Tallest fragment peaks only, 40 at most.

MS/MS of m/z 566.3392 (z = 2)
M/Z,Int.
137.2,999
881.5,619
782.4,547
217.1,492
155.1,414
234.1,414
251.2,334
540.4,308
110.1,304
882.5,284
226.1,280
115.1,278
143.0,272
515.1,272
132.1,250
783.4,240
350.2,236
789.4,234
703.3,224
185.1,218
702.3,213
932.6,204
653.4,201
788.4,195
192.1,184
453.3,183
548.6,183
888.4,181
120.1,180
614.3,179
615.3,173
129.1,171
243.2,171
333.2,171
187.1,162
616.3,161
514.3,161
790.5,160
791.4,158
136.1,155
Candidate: NK[Label:13C(6)15N(2)]VEISNAIK[Label:13C(6)15N(2)] (confidence 99%)
Modified residues: a heavy SILAC label on K2 and a heavy SILAC label on K10
Chemical formula: C36[13C]12H86N10[15N]4O16
Error: +0.7 ppm
Explained intensity: 46%
Cleavages seen: 6 of 9
Source protein: Nuclear autoantigen Sp-100 (SP100, P23497)
Protein positions: 60-69
Protein's organism: Homo sapiens
Measured neutral mass: 1130.664 Da
Order not shown by the fragments: N1-K2, N7-I9
Assigned peaks:
ion	m/z
y1-H2O	137.2
y8	881.5
y7	782.4
y1	155.1
b2-NH3	234.1
b2	251.2
y5	540.4
y8 isotope	882.5
y7 isotope	783.4
b3	350.2
y6	653.4
y4	453.3
b3-NH3	333.2

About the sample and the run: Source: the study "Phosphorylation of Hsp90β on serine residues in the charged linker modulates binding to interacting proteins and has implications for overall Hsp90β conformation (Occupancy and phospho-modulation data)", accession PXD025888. Source organism: Homo sapiens. Tandem mass spectra were obtained on Orbitrap Fusion. Fragment masses are of low resolution, good to about 0.5 m/z.